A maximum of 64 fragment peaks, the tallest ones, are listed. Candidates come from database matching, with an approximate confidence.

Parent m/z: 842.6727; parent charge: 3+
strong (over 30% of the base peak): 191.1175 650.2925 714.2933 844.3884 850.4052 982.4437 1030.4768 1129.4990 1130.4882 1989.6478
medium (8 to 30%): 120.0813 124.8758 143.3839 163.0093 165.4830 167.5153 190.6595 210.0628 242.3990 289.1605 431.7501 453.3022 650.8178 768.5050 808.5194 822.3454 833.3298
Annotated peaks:
289.1605 y2 +NR
714.2933 y5 +YM[Oxidation]D
1129.4990 y9
650.2925 y5-CH4SO
850.4052 y7-CH4SO
191.1175 a2
120.0813 F immonium
Possible peptides: {"AFEMDTTEDNNESQSLYM[Oxidation]DNR": 0.60}
Observed mass: 2524.996 Da

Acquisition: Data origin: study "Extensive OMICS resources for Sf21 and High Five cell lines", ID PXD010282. Organisms in this study: Spodoptera frugiperda and Trichoplusia ni. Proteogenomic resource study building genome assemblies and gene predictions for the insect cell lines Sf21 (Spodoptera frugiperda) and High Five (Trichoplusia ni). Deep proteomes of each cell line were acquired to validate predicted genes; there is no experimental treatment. Sample details: strain: High Five; material: cells; extract: tryptic peptides, high pH reversed-phase prefractionated; method: MaxQuant Andromeda peak list, HCD FTMS. Protease: trypsin. Peaks come from MaxQuant's processed lists, in which most multiply charged fragments are given as 1+.